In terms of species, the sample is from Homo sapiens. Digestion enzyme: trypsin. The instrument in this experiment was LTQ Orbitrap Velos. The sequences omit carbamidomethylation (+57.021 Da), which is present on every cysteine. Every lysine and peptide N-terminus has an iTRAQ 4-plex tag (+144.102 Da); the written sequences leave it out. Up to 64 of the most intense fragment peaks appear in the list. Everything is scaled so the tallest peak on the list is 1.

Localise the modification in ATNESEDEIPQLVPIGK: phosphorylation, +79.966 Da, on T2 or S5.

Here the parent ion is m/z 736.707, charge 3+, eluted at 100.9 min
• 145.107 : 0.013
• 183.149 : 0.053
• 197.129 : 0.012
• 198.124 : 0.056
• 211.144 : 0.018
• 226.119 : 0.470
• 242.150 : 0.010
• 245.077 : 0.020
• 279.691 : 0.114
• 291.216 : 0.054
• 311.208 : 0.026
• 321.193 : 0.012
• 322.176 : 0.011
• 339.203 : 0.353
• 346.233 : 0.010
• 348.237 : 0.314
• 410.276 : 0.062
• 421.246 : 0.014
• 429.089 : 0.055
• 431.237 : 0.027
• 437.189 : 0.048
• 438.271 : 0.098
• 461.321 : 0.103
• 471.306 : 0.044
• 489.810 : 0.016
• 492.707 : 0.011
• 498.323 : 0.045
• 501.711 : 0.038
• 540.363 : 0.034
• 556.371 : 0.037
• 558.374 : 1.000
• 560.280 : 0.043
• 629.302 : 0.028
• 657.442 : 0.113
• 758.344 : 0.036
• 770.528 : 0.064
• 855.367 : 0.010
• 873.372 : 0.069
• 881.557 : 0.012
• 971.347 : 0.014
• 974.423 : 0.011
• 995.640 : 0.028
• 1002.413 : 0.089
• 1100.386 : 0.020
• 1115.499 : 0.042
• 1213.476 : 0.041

The site is S5, that is, ATNES(+79.97)EDEIPQLVPIGK. When tested against b3 at 431.237 and b4 at 560.280, the placement at S5 holds and the placement at T2 does not.

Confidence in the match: near certain, 99%
Fragment ions: 558.374 -> y4, 226.119 -> int PQ, 339.203 -> int IPQ, 348.237 -> y2, 279.691 -> y4++, 657.442 -> y5, 461.321 -> y3, 438.271 -> int PQLV, 1002.413 -> b8-H3PO4, 873.372 -> b7-H3PO4, 770.528 -> y6, 198.124 -> int PQ-CO, 291.216 -> y1, 183.149 -> int IP-CO, 498.323 -> y8++, 560.280 -> b4, 1115.499 -> b9-H3PO4, 1213.476 -> b9, 758.344 -> b6-H3PO4, 540.363 -> y4-H2O, 995.640 -> y8, 629.302 -> b5-H3PO4, 431.237 -> b3, 1100.386 -> b8, 245.077 -> int ED, 211.144 -> int IP, 489.810 -> y8-NH3++, 971.347 -> b7, 197.129 -> int VP, 881.557 -> y7-NH3, 242.150 -> int QL